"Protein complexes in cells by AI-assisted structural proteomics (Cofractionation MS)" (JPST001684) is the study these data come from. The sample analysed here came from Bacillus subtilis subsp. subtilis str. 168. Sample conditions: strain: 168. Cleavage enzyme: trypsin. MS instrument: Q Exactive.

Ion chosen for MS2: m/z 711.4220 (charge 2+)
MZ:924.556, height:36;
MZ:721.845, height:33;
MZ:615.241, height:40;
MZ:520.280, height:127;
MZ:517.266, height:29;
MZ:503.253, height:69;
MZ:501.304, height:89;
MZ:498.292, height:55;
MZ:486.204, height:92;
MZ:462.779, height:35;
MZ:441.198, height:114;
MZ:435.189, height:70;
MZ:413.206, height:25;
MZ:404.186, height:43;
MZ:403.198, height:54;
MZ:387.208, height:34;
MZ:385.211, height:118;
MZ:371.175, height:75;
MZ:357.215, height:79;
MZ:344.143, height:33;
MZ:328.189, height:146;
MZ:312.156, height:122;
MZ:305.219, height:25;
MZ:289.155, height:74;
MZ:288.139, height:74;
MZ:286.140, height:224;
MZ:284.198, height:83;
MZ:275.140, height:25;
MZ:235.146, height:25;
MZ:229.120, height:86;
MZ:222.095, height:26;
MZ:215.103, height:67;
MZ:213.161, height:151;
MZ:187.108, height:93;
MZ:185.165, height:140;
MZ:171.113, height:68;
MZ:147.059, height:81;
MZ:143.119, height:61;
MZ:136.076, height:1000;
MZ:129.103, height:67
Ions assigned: 501.304 = y5 | 924.556 = y9 | 462.779 = y9^2 | 213.161 = b2 | 284.198 = b3 | 498.292 = b5 | 129.103 = y1-18 | 185.165 = a2
Ranking:
1. VIAVDPNVIPLGSK (highly likely)
Formula: C65H112N16O19
Precursor error: +0.3 ppm
Backbone bonds with an ion: 4 of 13
Observed mass: 1420.829 Da
Order taken from the database: V1-I2, V4-D5, P6-I9, P10-K14